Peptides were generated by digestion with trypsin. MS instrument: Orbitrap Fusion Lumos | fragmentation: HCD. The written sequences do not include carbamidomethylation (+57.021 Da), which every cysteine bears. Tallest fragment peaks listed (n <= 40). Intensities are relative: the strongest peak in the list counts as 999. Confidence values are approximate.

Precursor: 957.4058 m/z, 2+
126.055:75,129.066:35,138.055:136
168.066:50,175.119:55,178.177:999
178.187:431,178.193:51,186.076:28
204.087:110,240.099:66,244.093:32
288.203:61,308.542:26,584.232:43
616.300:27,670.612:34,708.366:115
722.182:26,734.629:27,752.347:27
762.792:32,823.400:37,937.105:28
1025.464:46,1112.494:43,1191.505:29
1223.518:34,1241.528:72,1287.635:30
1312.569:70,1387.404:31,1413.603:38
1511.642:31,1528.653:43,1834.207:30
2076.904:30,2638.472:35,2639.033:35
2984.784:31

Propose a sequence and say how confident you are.
EQQDTAESSDDFGSQ[Deamidated]LR (prob. 0.95)

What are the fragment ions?
  175.119 y1
  240.099 b2-H2O
  288.203 y2
  584.232 b5-H2O
  708.366 y6
  823.400 y7
  1025.464 y9
  1112.494 y10
  1223.518 y11-H2O
  1241.528 y11
  1312.569 y12
  1413.603 y13
  1511.642 y14-NH3
  1528.653 y14